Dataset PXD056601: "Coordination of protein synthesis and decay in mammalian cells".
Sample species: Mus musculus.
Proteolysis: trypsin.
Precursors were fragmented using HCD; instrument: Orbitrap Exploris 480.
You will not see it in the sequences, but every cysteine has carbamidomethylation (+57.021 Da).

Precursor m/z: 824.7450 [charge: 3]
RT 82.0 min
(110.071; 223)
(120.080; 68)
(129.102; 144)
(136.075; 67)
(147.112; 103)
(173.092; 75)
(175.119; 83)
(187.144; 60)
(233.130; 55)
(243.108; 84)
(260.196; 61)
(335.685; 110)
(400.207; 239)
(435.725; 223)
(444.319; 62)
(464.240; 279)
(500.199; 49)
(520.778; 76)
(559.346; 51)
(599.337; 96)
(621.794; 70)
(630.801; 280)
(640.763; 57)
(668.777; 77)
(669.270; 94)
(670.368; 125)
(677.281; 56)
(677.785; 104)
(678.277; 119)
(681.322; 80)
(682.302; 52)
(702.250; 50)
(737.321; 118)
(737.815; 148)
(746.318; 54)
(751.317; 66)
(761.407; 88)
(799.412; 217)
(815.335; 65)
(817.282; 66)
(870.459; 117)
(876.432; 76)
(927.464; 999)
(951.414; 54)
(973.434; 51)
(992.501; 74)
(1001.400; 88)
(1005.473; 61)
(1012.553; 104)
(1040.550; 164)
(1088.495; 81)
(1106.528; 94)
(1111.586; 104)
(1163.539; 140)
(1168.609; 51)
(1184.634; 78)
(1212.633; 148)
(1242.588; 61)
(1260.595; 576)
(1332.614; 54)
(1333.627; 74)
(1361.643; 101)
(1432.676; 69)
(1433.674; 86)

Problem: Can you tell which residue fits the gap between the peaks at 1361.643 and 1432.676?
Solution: The distance between the peaks is 71.033, which fits the residue mass of alanine (A), 71.037.

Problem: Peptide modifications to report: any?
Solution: No reportable modification.

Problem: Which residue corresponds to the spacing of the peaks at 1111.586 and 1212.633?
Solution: Observed 101.047, residue mass 101.048, matched to threonine (T).

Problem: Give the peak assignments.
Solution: 147.11 = y1 | 260.20 = y2 | 187.14 = y3++ | 444.32 = y4 | 559.35 = y5 | 761.41 = y7 | 876.43 = y8 | 1005.47 = y9 | 1106.53 = y10 | 1163.54 = y11 | 1260.60 = y12 | 630.80 = y12++ | 1361.64 = y13 | 681.32 = y13++ | 1432.68 = y14 | 670.37 = b8 | 335.69 = b8++ | 799.41 = b9 | 400.21 = b9++ | 435.73 = b10++ | 927.46 = b11 | 464.24 = b11++ | 1040.55 = b12 | 520.78 = b12++ | 1111.59 = b13 | 1212.63 = b14 | 129.10 = y1-H2O | 1242.59 = y12-H2O | 621.79 = y12-H2O++ | 1012.55 = a12 | 1184.63 = a14 | 173.09 = int. AT | 500.20 = int. PGTED | 1433.67 = y14 iso1

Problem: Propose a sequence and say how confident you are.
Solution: RAAAASAAEAGIATPGTEDSDDALLK (confidence 0.99)

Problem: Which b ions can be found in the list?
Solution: b8, b9, b10, b11, b12, b13 and b14.